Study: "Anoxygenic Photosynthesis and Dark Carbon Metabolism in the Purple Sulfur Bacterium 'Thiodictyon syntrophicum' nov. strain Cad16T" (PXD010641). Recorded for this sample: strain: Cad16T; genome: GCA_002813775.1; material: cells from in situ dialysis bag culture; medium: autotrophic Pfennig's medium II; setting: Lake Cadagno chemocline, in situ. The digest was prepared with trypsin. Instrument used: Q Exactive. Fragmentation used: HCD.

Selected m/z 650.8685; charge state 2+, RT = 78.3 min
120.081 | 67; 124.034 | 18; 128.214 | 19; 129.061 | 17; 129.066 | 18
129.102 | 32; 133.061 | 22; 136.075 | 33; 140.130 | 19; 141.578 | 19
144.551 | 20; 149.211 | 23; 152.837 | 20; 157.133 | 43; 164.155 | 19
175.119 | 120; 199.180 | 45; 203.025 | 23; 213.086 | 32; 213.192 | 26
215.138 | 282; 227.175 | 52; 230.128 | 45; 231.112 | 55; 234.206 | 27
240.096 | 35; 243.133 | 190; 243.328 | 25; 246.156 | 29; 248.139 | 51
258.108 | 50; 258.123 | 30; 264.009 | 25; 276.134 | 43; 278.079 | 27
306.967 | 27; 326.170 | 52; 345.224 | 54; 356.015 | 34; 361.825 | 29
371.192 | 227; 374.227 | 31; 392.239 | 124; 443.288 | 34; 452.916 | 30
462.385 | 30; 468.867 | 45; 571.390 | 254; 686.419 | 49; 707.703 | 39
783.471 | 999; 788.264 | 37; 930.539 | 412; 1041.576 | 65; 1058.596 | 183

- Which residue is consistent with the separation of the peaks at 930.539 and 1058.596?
  The residue matching the gap of 128.057 is glutamine (Q), residue mass 128.059.

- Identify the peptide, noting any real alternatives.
  IEQFPDLLVAR (99%)

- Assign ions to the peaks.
  783.471 y7, 930.539 y8, 215.138 a2, 571.390 y5, 371.192 b3, 243.133 b2, 1058.596 y9, 392.239 y7++, 175.119 y1, 120.081 F immonium, 1041.576 y9-NH3, 345.224 y3, 326.170 PDL internal, 227.175 LL internal, 248.139 QF-CO internal, 258.108 EQ internal, 686.419 y6, 199.180 LL-CO internal, 276.134 QF internal, 240.096 EQ-H2O internal, 213.086 PD internal, 246.156 y2